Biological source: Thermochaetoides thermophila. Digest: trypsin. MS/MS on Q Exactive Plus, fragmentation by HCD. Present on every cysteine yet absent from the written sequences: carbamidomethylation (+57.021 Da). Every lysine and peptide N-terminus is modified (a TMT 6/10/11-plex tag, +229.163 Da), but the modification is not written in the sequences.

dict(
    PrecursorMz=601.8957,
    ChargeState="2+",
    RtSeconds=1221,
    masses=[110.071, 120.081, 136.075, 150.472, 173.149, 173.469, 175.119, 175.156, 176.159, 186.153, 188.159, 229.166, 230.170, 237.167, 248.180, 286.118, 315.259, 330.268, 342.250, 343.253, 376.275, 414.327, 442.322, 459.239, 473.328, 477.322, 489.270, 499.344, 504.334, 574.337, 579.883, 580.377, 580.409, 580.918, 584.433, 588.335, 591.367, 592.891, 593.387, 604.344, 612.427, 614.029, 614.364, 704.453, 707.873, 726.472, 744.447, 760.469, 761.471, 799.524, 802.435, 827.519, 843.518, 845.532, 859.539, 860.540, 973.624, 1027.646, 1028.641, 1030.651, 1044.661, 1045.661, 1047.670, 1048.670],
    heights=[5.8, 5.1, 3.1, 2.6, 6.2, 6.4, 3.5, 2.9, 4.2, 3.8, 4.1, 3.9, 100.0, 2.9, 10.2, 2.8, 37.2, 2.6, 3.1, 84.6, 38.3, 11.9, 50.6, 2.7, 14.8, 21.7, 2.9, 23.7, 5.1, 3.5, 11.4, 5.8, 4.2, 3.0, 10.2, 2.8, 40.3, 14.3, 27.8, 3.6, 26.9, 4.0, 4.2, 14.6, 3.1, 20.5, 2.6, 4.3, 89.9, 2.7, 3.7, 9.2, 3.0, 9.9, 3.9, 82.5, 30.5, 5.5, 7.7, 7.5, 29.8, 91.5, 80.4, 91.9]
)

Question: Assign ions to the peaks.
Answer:
mz,ion
230.170,tag ion
315.259,a1
343.253,b1
376.275,y1
414.327,a2
442.322,b2
477.322,y2
499.344,b3
574.337,y3-NH3
584.433,a4
591.367,y3
592.891,precursor-H2O++
593.387,precursor-NH3++
612.427,b4
704.453,y4
726.472,b5
744.447,y5-NH3
761.471,y5
799.524,a6
827.519,b6
843.518,y6-NH3
860.540,y6

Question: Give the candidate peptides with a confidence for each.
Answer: LVGLNTK (prob. 99%)

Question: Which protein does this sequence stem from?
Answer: Putative mitochondrial outer membrane beta-barrel protein (CTHT_0046540, G0S9N6, Chaetomium thermophilum), residues 423 to 429.